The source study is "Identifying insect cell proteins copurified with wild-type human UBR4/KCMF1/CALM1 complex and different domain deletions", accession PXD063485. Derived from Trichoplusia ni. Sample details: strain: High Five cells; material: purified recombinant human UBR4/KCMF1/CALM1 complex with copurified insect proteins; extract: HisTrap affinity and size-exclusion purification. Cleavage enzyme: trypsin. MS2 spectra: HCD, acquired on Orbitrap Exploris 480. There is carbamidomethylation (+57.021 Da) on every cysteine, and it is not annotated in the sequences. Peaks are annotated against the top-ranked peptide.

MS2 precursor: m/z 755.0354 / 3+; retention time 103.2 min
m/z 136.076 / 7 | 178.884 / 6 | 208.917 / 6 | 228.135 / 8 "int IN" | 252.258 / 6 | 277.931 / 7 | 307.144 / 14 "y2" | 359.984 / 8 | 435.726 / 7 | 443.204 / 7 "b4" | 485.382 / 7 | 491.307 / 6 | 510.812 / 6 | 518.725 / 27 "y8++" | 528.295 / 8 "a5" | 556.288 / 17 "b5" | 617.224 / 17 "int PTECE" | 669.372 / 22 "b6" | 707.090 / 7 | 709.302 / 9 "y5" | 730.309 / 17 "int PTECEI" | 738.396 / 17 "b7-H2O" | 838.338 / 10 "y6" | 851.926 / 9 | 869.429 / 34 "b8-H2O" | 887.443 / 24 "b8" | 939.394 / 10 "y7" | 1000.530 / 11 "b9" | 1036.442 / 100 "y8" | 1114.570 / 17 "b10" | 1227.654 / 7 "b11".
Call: GHTFILSMINIPTECEICK - almost certain, 99%
Error: -0.1 ppm; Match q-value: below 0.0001; Residues whose order the peaks leave open: G1-F4, S7-M8, C15-I17, C18-K19